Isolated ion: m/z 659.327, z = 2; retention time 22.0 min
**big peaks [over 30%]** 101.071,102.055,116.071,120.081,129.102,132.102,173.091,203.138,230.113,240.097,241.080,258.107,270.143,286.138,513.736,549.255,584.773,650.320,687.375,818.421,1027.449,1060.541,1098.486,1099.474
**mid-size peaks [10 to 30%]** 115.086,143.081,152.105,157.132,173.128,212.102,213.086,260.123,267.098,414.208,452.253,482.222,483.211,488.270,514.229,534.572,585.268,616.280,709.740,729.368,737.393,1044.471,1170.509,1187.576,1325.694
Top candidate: QEELMRQEAAL - 99%
Modified residues: none
Explained intensity: 64%
Backbone bonds with an ion: 6 of 10
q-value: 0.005
Species: Homo sapiens
Order not fixed by the main ion series: Q1-E2, E3-L4, R6-E8
Marked peaks: y1 at 132.102 | y2 at 203.138 | y6 at 687.375 | y7 at 818.421 | y9 at 1060.541 | b2 at 258.107 | b8 at 1044.471 | b2-H2O at 240.097 | b2-NH3 at 241.080 | b4-H2O at 482.222 | b4-NH3 at 483.211 | b8-NH3 at 1027.449 | b8-H2O²⁺ at 513.736 | b8-NH3²⁺ at 514.229 | b9-NH3 at 1098.486 | b9-H2O²⁺ at 549.255 | b10-H2O²⁺ at 584.773 | b10-NH3²⁺ at 585.268 | a1 at 101.071 | a2 at 230.113 | precursor-H2O²⁺ at 650.320 | int. AA-CO at 115.086 | int. AA at 143.081 | int. RQE at 414.208 | imm. E at 102.055

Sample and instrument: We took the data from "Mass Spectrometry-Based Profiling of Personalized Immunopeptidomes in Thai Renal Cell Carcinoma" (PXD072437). Material from Homo sapiens was analysed. Enzyme: none (no digestion step). Recorded on Q Exactive HF.